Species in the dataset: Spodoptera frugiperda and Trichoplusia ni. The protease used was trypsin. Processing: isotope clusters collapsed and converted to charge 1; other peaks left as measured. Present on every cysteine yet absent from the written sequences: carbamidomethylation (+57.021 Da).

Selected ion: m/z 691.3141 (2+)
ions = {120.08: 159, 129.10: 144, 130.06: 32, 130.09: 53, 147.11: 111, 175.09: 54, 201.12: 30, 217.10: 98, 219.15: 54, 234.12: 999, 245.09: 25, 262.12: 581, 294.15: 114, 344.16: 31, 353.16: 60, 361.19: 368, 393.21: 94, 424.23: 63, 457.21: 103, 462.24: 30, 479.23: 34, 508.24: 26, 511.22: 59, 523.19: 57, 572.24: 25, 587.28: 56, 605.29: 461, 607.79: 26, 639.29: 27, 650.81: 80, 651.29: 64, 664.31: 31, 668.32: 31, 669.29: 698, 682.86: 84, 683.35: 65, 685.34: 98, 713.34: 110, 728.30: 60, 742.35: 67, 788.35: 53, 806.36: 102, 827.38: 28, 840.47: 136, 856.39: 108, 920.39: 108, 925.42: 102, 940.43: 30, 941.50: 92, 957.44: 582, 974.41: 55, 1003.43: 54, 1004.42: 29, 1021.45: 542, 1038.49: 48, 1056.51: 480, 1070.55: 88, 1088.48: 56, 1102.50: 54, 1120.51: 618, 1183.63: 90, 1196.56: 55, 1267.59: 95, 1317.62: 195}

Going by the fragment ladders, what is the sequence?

A precursor at m/z 691.3141 with charge 2+ means a neutral mass of 1380.614 Da.

The y series is read from the C-terminus and starts from water plus a proton (19.018):
y1 147.11: +128.09 = K
y2 294.15: +147.04 = M(+15.99)
y3 457.21: +163.06 = Y
y4 572.24: +115.03 = D
y5 669.29: +97.05 = P
y6 806.36: +137.07 = H
y7 920.39: +114.03 = N
y8 1021.45: +101.06 = T
y9 1120.51: +99.06 = V
Interval from the last y ion to the full peptide (MH+): 261.11 = a gap that could be F + N

Take a proton (1.007) as the start and read the b series from the N-terminus:
b2 262.12: +261.11 = a gap that could be F + N
b3 361.19: +99.07 = V
b4 462.24: +101.05 = T
b6 713.34: +251.10 = a gap that could be H + N
b8 925.42: +212.08 = a gap that could be D + P
b9 1088.48: +163.06 = Y
Subtracting water and the last b ion from MH+: 275.13 = a gap that could be F + Q, or K + M(+15.99)

From these steps alone: <261.11>VTNHPDYM(ox)K.

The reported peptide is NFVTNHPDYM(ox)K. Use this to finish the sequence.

261.11 Da is NF, whose residues add up to 261.111.
Calculated mass 1380.613 Da; observed 1380.614 Da.

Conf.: firm
Peak labels:
mz,ion
120.08,imm(F)
129.10,y1-H2O
130.09,y1-NH3
147.11,y1
201.12,int VT
234.12,a2
245.09,b2-NH3
262.12,b2
294.15,y2
344.16,b3-NH3
353.16,int TNH
361.19,b3
393.21,y3-CH4SO
457.21,y3
462.24,b4
479.23,y8-CH4SO^2
508.24,y4-CH4SO
511.22,y8^2
523.19,int PDYM(ox)
572.24,y4
605.29,y5-CH4SO
651.29,y5-H2O
669.29,y5
685.34,a6
713.34,b6
742.35,y6-CH4SO
788.35,y6-H2O
806.36,y6
856.39,y7-CH4SO
920.39,y7
925.42,b8
957.44,y8-CH4SO
1003.43,y8-H2O
1004.42,y8-NH3
1021.45,y8
1056.51,y9-CH4SO
1088.48,b9
1102.50,y9-H2O
1120.51,y9